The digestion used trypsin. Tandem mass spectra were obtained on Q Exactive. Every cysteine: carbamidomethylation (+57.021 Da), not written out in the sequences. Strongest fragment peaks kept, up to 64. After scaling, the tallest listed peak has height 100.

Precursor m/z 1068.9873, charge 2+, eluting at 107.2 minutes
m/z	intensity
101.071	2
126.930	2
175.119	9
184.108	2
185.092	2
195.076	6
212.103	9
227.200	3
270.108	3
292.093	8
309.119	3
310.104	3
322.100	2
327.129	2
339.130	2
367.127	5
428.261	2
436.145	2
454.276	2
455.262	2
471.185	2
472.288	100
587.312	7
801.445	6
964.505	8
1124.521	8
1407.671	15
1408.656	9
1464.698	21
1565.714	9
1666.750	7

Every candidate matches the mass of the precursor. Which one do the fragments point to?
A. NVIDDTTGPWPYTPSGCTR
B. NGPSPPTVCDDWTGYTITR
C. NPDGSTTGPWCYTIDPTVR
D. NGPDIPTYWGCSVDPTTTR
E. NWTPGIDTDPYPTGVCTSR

C, i.e. NPDGSTTGPWCYTIDPTVR. Ion matches (b and y): 1 for A, 1 for B, 10 for C, 1 for D and 1 for E.

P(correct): 99%
Peak labels: 175.119 y1; 472.288 y4; 587.312 y5; 801.445 y7; 964.505 y8; 1407.671 y11; 1464.698 y12; 212.103 b2; 327.129 b3; 471.185 b5; 454.276 y4-H2O; 455.262 y4-NH3; 195.076 b2-NH3; 309.119 b3-H2O; 310.104 b3-NH3; 367.127 b4-NH3; 184.108 a2; 270.108 PDG internal